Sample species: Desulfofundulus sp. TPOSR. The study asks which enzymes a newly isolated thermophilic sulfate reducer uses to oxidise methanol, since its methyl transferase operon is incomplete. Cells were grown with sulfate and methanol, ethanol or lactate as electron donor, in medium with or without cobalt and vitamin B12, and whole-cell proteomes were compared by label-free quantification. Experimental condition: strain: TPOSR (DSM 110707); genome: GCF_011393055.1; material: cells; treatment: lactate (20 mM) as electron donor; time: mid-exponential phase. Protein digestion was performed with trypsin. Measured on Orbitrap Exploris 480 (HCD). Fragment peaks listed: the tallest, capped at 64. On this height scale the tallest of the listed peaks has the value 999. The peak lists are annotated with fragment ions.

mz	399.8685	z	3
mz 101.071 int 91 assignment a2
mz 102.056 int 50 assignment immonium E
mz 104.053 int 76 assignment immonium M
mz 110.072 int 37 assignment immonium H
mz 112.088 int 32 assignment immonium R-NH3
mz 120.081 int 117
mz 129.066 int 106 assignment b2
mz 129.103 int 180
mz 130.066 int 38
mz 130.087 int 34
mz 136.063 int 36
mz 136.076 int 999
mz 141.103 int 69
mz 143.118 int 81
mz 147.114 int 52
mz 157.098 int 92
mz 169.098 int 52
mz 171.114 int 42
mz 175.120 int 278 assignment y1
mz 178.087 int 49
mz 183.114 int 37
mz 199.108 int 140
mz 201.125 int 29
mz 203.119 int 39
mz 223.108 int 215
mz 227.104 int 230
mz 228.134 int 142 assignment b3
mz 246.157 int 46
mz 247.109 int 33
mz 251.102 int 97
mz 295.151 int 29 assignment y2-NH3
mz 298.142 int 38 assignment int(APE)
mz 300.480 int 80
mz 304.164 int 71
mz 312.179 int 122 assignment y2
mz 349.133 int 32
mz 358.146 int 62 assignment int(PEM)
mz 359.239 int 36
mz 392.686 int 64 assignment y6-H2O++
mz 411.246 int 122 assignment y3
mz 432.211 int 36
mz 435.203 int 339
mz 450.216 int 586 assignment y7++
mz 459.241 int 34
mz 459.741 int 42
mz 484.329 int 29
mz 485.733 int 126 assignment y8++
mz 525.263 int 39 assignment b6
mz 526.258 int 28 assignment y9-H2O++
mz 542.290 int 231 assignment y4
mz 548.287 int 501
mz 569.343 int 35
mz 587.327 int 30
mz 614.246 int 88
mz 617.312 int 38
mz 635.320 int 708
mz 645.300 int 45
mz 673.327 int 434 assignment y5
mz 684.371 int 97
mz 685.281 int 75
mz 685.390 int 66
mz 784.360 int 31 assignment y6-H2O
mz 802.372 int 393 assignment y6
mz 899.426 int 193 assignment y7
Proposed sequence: AGVAPEMMVHR
How sure: 99%
Alternatives: none
Modified residues: none
Chemical formula: C50H84N16O14S2
Intensity explained: 39%
Bond coverage: 9 of 10
Protein match: Dihydroxy-acid dehydratase (ilvD, A0A6N7INU7)
Protein positions: 390-400
Order not fixed by the main ion series: A1-G2